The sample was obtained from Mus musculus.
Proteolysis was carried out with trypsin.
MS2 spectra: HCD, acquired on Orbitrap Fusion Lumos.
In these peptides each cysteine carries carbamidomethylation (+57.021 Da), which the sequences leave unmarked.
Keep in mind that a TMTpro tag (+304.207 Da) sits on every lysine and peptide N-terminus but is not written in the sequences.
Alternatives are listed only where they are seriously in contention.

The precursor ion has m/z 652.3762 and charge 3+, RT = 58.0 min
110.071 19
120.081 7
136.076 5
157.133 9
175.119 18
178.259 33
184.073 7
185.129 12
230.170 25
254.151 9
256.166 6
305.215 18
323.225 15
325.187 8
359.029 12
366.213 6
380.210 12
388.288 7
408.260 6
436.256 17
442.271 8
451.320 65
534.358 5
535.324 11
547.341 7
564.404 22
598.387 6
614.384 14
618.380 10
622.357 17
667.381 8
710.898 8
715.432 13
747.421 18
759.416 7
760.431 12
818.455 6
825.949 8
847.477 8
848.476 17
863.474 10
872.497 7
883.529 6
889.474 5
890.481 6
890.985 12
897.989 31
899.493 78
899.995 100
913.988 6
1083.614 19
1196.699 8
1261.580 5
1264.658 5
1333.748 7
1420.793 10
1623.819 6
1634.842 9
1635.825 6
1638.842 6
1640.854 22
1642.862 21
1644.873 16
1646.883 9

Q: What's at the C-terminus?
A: Residue: arginine (R).

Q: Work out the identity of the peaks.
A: 110.071 is Imm-H | 120.081 is Imm-F | 175.119 is y1 | 305.215 is tag ion | 380.210 is b4(2+) | 408.260 is a1 | 436.256 is b1 | 442.271 is y4(2+) | 535.324 is b2 | 622.357 is b3 | 667.381 is y8(2+) | 710.898 is y9(2+) | 759.416 is b4 | 760.431 is y10(2+) | 872.497 is b5 | 883.529 is y4 | 1083.614 is y6 | 1196.699 is y7 | 1333.748 is y8 | 1420.793 is y9

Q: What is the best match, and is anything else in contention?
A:
  MVSHLAEEFKR | 0.99

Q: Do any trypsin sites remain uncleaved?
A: Yes, 1: after K10.

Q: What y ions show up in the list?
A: y1, y4, y6, y7, y8, y9 and y10.

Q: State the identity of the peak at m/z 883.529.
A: m/z 883.529 is y4: the last 4 residues (EFKR), charge 1+.

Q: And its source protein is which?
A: Heat shock-related 70 kDa protein 2 (Hspa2, P17156), residues 240 to 250; number of other genes with the same peptide: 1.